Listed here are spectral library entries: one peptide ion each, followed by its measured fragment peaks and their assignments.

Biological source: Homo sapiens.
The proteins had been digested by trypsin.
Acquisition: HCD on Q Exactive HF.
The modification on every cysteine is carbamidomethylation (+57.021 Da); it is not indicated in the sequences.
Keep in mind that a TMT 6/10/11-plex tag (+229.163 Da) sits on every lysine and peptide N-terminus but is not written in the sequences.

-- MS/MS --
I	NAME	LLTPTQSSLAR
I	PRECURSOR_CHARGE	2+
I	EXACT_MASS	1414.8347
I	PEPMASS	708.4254
m/z,int,ion
110.072,7,
112.087,4,Imm-R-NH3
114.067,4,
115.087,3,
116.071,5,
120.081,2,
158.092,8,y1-NH3
171.113,4,internal TP-CO
173.150,5,
175.119,34,y1
175.156,3,
176.160,3,
181.097,6,internal TP-H2O
185.128,3,internal LA
186.153,8,
188.160,7,
198.087,3,internal QS-H2O
199.108,5,internal TP
201.123,2,internal SL
216.098,2,internal QS
216.134,2,
229.130,7,y2-NH3
229.167,2,
229.186,2,
230.114,2,internal TQ
230.170,100,tag ion
230.176,10,
246.156,4,y2
270.145,3,
285.120,2,
309.156,8,internal PTQ-H2O
315.259,33,a1
327.166,9,internal PTQ
342.214,2,y3-NH3
342.270,4,
343.254,54,b1
359.240,3,y3
369.242,3,
376.275,5,
377.755,2,
396.188,4,
398.204,2,
414.198,4,internal PTQS
428.344,8,a2
433.272,2,
433.297,6,
446.272,4,y4
456.338,36,b2
465.209,2,
467.782,2,
476.787,2,
483.220,3,
501.230,2,internal PTQSS
513.360,8,
513.395,3,
529.391,6,a3
533.305,5,y5
539.376,7,b3-H2O
557.386,41,b3
578.294,2,
586.320,2,
596.304,4,
614.315,2,internal PTQSSL
661.363,4,y6
686.411,7,
690.413,5,
691.398,6,
699.420,3,precursor-H2O 2+
711.461,2,
727.492,2,a5
737.476,5,b5-H2O
755.486,10,b5
762.410,3,y7
841.452,4,y8-H2O
842.434,5,y8-NH3
855.552,2,a6
859.463,36,y8
883.545,5,b6
898.472,2,
916.484,12,
942.501,2,y9-H2O
960.511,14,y9
970.577,4,b7
1029.569,4,
1039.600,5,b8-H2O
1055.584,3,y10-H2O
1057.610,5,b8
1073.595,26,y10
1186.680,11,
1213.688,3,
1214.691,4,
1216.697,3,
1217.697,5,
1239.713,2,
1240.697,3,
1243.704,6,
1257.718,15,
1258.716,19,
1260.725,12,
1261.724,30,
How sure: confident, 99%